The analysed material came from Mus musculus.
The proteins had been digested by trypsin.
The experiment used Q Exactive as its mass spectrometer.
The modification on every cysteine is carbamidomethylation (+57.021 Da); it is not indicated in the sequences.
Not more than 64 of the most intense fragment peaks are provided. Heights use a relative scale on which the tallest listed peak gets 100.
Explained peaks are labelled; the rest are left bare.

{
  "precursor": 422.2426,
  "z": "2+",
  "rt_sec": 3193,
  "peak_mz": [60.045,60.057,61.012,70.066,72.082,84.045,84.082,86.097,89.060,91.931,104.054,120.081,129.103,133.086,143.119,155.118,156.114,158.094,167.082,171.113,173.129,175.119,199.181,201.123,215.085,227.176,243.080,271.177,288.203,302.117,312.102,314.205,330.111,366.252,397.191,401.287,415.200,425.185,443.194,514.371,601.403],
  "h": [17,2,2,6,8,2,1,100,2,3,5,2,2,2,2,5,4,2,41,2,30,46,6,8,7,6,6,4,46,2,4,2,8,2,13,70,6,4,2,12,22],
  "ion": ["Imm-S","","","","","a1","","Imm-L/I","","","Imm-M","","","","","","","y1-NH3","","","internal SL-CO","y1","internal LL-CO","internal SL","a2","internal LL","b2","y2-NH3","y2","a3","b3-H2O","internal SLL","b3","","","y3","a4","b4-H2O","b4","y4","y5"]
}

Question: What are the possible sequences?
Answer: [-17.0265]-QMSLLLR [0.99]

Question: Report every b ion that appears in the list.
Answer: b2, b3 and b4.

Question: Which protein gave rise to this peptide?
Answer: ATP synthase F(1) complex subunit alpha, mitochondrial (Atp5f1a, Q03265), residues 323 to 329 (other genes whose proteins hold it: 1).

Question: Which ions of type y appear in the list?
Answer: y1, y2, y3, y4 and y5.

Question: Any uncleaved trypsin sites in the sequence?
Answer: None present.